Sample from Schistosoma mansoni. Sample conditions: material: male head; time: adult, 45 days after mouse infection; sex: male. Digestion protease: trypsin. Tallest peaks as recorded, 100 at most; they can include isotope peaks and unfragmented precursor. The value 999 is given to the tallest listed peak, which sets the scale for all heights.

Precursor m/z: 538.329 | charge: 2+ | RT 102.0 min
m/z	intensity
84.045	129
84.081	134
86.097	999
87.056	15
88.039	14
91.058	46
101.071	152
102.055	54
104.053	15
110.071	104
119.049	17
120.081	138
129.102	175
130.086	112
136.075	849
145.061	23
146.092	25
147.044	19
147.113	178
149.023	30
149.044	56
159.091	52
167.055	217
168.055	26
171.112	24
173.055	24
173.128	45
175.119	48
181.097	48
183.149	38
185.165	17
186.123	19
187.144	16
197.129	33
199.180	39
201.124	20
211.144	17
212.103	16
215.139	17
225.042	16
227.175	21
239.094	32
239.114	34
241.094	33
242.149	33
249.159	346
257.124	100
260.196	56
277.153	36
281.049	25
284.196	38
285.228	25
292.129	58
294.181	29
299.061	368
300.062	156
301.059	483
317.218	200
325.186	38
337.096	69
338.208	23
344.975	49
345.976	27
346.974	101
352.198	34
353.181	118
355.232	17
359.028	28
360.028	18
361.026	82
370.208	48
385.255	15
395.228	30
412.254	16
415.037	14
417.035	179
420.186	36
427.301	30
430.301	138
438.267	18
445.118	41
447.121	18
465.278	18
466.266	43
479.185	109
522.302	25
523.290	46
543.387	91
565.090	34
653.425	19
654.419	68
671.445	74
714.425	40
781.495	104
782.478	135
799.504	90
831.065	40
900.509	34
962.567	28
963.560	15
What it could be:
1. LYQQLLGLK (prob. 99%)
PTMs: none; Monoisotopic mass: 1074.6437 Da; Matched intensity: 53%; Cleavages seen: 8 of 8; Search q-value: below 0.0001
Interpreted peaks: 86.097 -> immonium L/I, 136.075 -> immonium Y, 249.159 -> a2, 317.218 -> y3, 147.113 -> y1, 129.102 -> y1-H2O, 101.071 -> immonium Q, 430.301 -> y4, 782.478 -> y7-NH3, 84.081 -> immonium K-NH3, 84.045 -> immonium Q-NH3, 130.086 -> y1-NH3, 257.124 -> int(QQ), 543.387 -> y5, 799.504 -> y7, 671.445 -> y6, 654.419 -> y6-NH3, 292.129 -> int(YQ), 260.196 -> y2, 370.208 -> int(QQL), 199.180 -> int(LL-CO), 284.196 -> int(LLG), 277.153 -> b2, 420.186 -> int(YQQ), 242.149 -> int(QL), 962.567 -> y8, 171.112 -> int(LG), 227.175 -> int(LL), 355.232 -> int(QLL), 412.254 -> int(QLLG)